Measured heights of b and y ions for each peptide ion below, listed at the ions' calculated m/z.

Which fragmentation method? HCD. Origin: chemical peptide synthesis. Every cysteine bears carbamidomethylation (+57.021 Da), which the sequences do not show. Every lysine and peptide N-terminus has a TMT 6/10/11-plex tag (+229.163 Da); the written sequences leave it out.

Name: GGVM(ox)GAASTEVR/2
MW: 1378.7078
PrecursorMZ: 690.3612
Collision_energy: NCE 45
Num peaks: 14
175.119 789 y1
274.187 999 y2
287.192 180 b1
344.213 330 b2
403.230 160 y3
443.282 300 b3
504.278 170 y4
591.310 60 y5
647.338 100 b5
662.347 90 y6
718.376 40 b6
733.384 50 y7
789.413 60 b7
790.405 210 y8

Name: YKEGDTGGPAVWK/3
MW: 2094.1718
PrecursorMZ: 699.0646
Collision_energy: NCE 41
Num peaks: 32
375.749 50 b2²⁺
376.276 729 y1
393.234 190 b1
440.271 120 b3²⁺
468.781 40 b4²⁺
526.295 909 b5²⁺
562.355 999 y2
576.819 110 b6²⁺
605.329 320 b7²⁺
633.840 789 b8²⁺
661.423 310 y3
682.367 290 b9²⁺
717.885 310 b10²⁺
732.461 140 y4
750.491 70 b2
767.419 40 b11²⁺
829.513 130 y5
851.980 20 y12²⁺
879.534 50 b3
886.535 70 y6
936.555 20 b4
943.556 70 y7
1044.604 90 y8
1051.582 180 b5
1152.630 30 b6
1209.652 60 b7
1216.652 30 y10
1266.673 120 b8
1345.695 20 y11
1363.726 20 b9
1434.763 40 b10
1533.831 10 b11

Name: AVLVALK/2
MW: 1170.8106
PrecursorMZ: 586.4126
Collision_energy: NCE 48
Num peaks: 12
301.207 999 b1
376.276 410 y1
400.276 919 b2
489.360 220 y2
513.360 739 b3
560.397 280 y3
612.428 360 b4
659.465 120 y4
683.465 180 b5
772.549 70 y5
796.549 20 b6
871.618 30 y6